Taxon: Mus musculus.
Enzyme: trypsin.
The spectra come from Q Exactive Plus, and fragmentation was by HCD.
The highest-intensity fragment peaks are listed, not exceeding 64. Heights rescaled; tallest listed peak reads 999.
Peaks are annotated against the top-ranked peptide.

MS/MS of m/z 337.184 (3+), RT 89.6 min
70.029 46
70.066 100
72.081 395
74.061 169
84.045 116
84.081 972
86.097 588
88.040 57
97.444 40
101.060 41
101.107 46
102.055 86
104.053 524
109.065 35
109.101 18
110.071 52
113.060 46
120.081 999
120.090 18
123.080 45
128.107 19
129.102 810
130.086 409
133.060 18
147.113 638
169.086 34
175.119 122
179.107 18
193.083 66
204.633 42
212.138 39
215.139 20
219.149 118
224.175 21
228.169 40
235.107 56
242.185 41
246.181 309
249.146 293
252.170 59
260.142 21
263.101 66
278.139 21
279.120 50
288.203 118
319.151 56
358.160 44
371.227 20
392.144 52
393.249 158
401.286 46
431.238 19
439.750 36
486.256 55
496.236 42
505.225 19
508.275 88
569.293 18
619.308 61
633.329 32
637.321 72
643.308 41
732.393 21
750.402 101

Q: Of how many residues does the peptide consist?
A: 8 amino acid residues.

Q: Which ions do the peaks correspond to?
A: 72.08 is immonium V, 74.06 is y1²⁺, 84.05 is immonium E-H2O, 84.08 is immonium K-NH3, 86.10 is immonium L/I, 88.04 is immonium D, 101.11 is immonium K, 102.06 is immonium E, 104.05 is immonium M, 120.08 is immonium F, 129.10 is y1-H2O, 130.09 is y1-NH3, 147.11 is y1, 228.17 is y2-H2O, 235.11 is internal DF-CO, 242.19 is internal KL, 246.18 is y2, 260.14 is b2, 263.10 is internal DF, 358.16 is internal LED, 371.23 is internal KLE, 392.14 is internal EDF, 393.25 is y3, 431.24 is y7-NH3²⁺, 439.75 is y7²⁺, 486.26 is internal KLED, 505.23 is internal LEDF, 508.28 is y4, 619.31 is y5-H2O, 637.32 is y5, 732.39 is y6-H2O, 750.40 is y6

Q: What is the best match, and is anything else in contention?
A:
#1 MKLEDFVK (prob. 0.99)

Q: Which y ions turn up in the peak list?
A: y1, y2, y3, y4, y5, y6 and y7.

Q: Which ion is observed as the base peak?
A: The peak at m/z 120.081 comes from immonium F, that is, the immonium ion of phenylalanine.